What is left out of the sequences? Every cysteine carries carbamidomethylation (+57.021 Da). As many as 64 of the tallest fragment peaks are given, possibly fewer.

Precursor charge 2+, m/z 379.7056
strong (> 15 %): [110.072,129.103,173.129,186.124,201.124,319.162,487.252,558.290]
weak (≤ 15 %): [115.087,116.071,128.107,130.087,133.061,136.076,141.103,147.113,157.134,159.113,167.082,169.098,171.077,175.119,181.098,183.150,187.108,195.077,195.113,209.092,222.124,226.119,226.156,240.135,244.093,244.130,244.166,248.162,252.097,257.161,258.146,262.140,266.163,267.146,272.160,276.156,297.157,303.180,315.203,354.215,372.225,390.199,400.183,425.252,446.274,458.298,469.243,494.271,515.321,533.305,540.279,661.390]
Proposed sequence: SLAPAGKD - 0.98
Modifications: none; Formula: C32H55N9O12; Monoisotopic mass: 757.3970 Da; Intensity explained: 64%; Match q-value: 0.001; Organism: Homo sapiens; Observed mass: 757.397 Da
Fragment matches: {"173.129": "a2+", "201.124": "b2+", "487.252": "y5+", "186.124": "internal GK", "319.162": "y3+", "558.290": "y6+", "169.098": "internal AP", "390.199": "y4+", "244.166": "a3+", "354.215": "internal PAGK", "244.130": "y5++", "141.103": "internal AP-CO", "226.119": "internal PAG", "262.140": "y2+", "240.135": "internal APA", "257.161": "internal AGK", "272.160": "b3+", "297.157": "internal APAG", "540.279": "y6-H2O+", "469.243": "y5-H2O+"}

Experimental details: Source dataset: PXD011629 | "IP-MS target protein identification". Sample details: material: SDS-PAGE gel band of immunoprecipitate; treatment: immunoprecipitation with monoclonal antibody; extract: antibody pull-down, in-gel digest. Proteins were proteolysed with trypsin. Fragment ions were generated by HCD.